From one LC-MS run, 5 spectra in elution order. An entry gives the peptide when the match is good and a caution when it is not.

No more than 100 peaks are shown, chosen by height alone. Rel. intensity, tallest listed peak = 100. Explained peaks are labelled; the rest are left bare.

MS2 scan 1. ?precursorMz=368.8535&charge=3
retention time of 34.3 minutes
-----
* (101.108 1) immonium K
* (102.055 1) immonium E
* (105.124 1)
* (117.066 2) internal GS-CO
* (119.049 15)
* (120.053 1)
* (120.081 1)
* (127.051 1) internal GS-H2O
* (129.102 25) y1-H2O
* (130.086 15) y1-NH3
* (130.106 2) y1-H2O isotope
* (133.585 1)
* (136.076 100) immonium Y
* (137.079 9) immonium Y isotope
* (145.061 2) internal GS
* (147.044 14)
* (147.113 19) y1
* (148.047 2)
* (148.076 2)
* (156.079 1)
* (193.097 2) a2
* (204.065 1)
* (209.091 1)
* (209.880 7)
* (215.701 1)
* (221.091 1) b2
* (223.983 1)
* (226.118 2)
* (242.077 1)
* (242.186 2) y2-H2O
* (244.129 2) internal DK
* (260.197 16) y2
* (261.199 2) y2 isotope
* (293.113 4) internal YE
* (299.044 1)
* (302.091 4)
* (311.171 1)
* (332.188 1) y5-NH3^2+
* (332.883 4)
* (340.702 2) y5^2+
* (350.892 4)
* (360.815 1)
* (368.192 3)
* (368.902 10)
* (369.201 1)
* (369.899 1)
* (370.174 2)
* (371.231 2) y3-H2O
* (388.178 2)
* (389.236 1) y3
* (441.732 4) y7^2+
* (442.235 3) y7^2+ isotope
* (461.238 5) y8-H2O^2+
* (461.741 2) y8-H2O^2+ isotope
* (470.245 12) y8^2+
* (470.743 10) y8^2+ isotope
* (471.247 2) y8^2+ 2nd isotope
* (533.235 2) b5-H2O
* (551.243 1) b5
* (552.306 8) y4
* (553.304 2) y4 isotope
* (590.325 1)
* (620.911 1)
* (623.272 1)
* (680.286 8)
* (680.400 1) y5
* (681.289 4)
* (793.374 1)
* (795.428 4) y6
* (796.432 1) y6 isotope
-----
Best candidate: YGSDKYEIK selected as M+2 - 99%
PTMs: none

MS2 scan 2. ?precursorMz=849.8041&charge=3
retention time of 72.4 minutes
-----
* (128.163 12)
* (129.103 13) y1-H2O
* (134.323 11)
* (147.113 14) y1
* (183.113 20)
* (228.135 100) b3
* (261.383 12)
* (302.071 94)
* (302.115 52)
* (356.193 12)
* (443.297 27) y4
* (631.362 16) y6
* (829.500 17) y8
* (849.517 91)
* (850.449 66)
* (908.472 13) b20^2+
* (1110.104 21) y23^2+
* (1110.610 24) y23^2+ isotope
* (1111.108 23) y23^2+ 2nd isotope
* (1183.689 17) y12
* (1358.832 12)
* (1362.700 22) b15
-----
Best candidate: GAVVGAGAVVTHDVEPGTVVVGMPAKK selected as M+2 - 90%
PTMs: none

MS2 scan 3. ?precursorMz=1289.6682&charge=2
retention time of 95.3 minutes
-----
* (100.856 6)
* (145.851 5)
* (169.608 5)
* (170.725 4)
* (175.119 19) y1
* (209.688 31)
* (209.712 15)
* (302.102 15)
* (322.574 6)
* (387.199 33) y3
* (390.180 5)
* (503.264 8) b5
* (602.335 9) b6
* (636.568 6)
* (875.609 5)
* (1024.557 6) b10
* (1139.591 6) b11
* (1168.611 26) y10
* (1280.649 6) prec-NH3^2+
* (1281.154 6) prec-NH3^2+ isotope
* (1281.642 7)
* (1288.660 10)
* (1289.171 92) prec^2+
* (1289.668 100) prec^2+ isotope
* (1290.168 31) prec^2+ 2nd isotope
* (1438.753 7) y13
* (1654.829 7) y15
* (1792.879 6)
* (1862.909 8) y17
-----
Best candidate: AFQGVVLAHTDGNVPNMIVNIPDR selected as M+1 - 90%
PTMs: none

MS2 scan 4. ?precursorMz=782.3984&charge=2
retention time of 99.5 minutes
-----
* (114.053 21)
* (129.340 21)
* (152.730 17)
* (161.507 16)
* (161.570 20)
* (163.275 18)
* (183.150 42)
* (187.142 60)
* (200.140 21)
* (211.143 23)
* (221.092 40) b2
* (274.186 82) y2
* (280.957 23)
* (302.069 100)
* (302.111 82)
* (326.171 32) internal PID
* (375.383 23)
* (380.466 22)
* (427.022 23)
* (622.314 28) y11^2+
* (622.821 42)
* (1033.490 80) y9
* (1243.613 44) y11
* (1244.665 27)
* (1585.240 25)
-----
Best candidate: YGVPIDADIVMDVR selected as M+1 - 80%

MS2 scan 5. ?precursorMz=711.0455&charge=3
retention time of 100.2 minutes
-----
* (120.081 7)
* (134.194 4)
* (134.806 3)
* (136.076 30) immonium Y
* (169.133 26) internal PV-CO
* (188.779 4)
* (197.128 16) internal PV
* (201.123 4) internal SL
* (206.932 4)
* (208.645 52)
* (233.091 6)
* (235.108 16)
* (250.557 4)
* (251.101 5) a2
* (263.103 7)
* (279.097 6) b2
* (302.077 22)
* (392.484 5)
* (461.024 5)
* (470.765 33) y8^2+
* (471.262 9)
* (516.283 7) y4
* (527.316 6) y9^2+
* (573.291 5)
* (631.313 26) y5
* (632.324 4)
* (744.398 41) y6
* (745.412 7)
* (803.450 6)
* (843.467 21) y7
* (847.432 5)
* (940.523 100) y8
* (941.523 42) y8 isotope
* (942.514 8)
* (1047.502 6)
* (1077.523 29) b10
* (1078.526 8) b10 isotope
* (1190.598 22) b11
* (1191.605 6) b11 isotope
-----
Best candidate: YDGQSLAKDVLPVIDNLNR selected as M+1 - 90%
PTMs: none

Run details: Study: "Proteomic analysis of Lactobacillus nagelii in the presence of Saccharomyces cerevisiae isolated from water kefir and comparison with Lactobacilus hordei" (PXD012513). Label-free proteomics of water kefir lactic acid bacteria (Lactobacillus nagelii and Lactobacillus hordei) grown alone or in co-culture with Saccharomyces cerevisiae, to predict metabolic exchange between bacteria and yeast. Cultures were grown in water kefir medium for 10 h in triplicate; this dataset holds a single-culture L. hordei run. Sample details: organism: Liquorilactobacillus hordei; strain: TMW 1.1822; material: whole culture cells; treatment: none (single culture); time: 10 hour; medium: water kefir medium. The enzyme used for digestion was trypsin. The spectra come from Q Exactive HF, and fragmentation was by HCD.